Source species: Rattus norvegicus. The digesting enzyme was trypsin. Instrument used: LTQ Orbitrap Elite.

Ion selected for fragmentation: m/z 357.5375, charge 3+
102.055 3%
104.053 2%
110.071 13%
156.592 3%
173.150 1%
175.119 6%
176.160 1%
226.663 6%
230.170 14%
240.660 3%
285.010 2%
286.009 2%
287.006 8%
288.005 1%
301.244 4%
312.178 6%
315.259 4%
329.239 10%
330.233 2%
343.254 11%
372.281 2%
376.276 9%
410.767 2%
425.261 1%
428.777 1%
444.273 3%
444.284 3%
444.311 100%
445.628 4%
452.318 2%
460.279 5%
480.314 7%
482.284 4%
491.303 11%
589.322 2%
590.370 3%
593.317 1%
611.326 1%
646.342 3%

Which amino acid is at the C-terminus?
The residue is arginine (R).

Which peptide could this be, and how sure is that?
[TMT6plex]-VMEGLHR (confidence 0.99)

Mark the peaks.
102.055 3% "imm E"
104.053 2% "imm M"
110.071 13% "imm H"
156.592 3% "y2 2+"
173.150 1% "unassigned"
175.119 6% "y1"
176.160 1% "unassigned"
226.663 6% "unassigned"
230.170 14% "tag ion"
240.660 3% "unassigned"
285.010 2% "unassigned"
286.009 2% "unassigned"
287.006 8% "unassigned"
288.005 1% "unassigned"
301.244 4% "a1"
312.178 6% "y2"
315.259 4% "unassigned"
329.239 10% "b1"
330.233 2% "unassigned"
343.254 11% "unassigned"
372.281 2% "unassigned"
376.276 9% "unassigned"
410.767 2% "unassigned"
425.261 1% "y3"
428.777 1% "unassigned"
444.273 3% "unassigned"
444.284 3% "unassigned"
444.311 100% "unassigned"
445.628 4% "unassigned"
452.318 2% "unassigned"
460.279 5% "b2"
480.314 7% "unassigned"
482.284 4% "y4"
491.303 11% "unassigned"
589.322 2% "b3"
590.370 3% "unassigned"
593.317 1% "y5-H2O"
611.326 1% "y5"
646.342 3% "b4"